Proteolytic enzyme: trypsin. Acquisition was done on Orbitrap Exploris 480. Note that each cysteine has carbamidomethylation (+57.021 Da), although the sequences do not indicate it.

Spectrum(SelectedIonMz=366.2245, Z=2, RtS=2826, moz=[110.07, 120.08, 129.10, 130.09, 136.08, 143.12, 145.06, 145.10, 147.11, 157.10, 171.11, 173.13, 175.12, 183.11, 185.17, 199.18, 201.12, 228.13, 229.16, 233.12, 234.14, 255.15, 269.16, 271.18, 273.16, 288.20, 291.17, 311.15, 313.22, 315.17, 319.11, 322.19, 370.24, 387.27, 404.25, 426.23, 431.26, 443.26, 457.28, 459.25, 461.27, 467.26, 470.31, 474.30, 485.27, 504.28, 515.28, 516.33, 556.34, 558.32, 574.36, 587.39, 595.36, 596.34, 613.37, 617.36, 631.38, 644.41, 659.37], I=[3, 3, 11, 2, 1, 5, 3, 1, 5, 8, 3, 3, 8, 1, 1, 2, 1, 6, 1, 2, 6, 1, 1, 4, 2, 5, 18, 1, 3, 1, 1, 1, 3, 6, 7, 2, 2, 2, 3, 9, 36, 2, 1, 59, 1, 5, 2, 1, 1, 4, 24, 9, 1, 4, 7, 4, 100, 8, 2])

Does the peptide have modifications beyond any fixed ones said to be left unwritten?
The answer is no.

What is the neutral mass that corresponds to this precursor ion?
From (m/z − 1.00728) × 2 we get 730.434 Da.

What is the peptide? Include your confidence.
SGISVIR
Estimated confidence: confident, 99%

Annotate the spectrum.
175.12 is y1, 288.20 is y2, 387.27 is y3, 474.30 is y4, 587.39 is y5, 644.41 is y6, 145.06 is b2, 271.18 is y2-NH3, 370.24 is y3-NH3, 457.28 is y4-NH3, 426.23 is b5-H2O

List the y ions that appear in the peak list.
y1, y2, y3, y4, y5 and y6.

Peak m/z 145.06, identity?
Peak at m/z 145.06, assigned b2: the first 2 residues (SG), charge 1+.

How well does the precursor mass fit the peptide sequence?
The m/z should be 366.2241 in theory, so the error is +1.0 ppm.